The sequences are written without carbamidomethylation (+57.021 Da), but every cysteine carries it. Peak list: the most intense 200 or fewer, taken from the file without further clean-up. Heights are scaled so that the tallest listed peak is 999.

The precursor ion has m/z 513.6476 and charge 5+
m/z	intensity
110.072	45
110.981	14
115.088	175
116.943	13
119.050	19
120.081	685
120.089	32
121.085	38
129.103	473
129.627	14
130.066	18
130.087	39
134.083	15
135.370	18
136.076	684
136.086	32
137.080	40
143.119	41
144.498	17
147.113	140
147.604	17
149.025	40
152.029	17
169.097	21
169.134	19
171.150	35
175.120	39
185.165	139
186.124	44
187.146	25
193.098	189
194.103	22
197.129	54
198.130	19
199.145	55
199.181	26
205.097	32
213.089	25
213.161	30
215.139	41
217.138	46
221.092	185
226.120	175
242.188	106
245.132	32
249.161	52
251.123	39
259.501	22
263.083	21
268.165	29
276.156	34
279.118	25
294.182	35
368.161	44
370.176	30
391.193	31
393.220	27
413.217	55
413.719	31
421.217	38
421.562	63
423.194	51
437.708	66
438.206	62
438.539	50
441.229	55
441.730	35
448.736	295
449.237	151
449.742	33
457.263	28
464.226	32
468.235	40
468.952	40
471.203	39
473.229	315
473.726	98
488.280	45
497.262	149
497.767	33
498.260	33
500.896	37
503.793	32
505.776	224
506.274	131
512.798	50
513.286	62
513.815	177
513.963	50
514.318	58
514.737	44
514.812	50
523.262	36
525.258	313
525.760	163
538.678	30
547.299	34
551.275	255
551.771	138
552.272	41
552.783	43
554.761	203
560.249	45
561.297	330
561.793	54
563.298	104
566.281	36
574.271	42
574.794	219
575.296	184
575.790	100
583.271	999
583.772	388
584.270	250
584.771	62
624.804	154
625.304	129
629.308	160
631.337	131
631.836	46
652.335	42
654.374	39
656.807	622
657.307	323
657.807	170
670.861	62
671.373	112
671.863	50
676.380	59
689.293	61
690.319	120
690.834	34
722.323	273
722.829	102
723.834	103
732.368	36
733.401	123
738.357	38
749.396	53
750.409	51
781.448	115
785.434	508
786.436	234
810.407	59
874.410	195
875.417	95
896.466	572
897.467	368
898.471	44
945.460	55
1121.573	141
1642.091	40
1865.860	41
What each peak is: y1+ +K (147.113) | y2+ +E (276.156) | y3+ +M(+15.99) (423.194) | y4+ +H (560.249) | y5+ +E (689.293) | y7+ +GK (874.410) | y7++ (437.708) | y8+ +A (945.460) | y8++ (473.229) | y9++ +Y (554.761) | y9+++ (370.176) | y10++ +G (583.271) | y11++ +F (656.807) | y12++ +M (722.323) | b2+ +YG (221.092) | b6+ (629.308) | b8++ +PV (413.217) | b9+ +A (896.466) | b9++ (448.736) | b10++ +P (497.262) | b11+ +Q (1121.573) | b11++ (561.297) | y1-H2O+ (129.103) | y1-NH3+ (130.087) | y7-CH4SO+ (810.407) | y8-CH4SO++ (441.229) | y8-H2O++ (464.226) | y10-CH4SO++ (551.275) | y10-H2O++ (574.271) | y11-CH4SO++ (624.804) | b11-NH3++ (552.783) | a2+ (193.098) | internal AP (169.097) | internal PV-CO (169.134) | internal GK (186.124) | internal PV (197.129) | internal FG (205.097) | internal PQ (226.120) | internal MF-CO (251.123) | internal PVA (268.165) | internal MF (279.118) | internal FGY (368.161) | H immonium (110.072) | F immonium (120.081) | Y immonium (136.076) | F immonium iso1 (121.085) | Y immonium iso1 (137.080) | a2+ iso1 (194.103) | internal PV iso1 (198.130) | b8++ iso1 (413.719) | y7++ iso1 (438.206) | y8-CH4SO++ iso1 (441.730) | b9++ iso1 (449.237) | b9++ iso2 (449.742) | b10++ iso1 (497.767) | b11++ iso1 (561.793) | y10++ iso1 (583.772) | y10++ iso2 (584.270) | y10++ iso3 (584.771) | y11-CH4SO++ iso1 (625.304) | y11++ iso1 (657.307) | y11++ iso2 (657.807) | y12++ iso1 (722.829) | y7+ iso1 (875.417) | b9+ iso1 (897.467) | b9+ iso2 (898.471)
Top candidate: YGLSAHPVAPQMFGYAGKEHM(+15.99)EK, probability 99%
PTMs: oxidation on M21; Formula: C115H170N30O33S2; Theoretical neutral mass: 2563.1988 Da; Bond coverage: 16 of 22; Protein's organism: Homo sapiens; Neutral mass: 2563.202 Da

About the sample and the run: Sampled organism(s): Homo sapiens. Digested with trypsin. These are HCD spectra.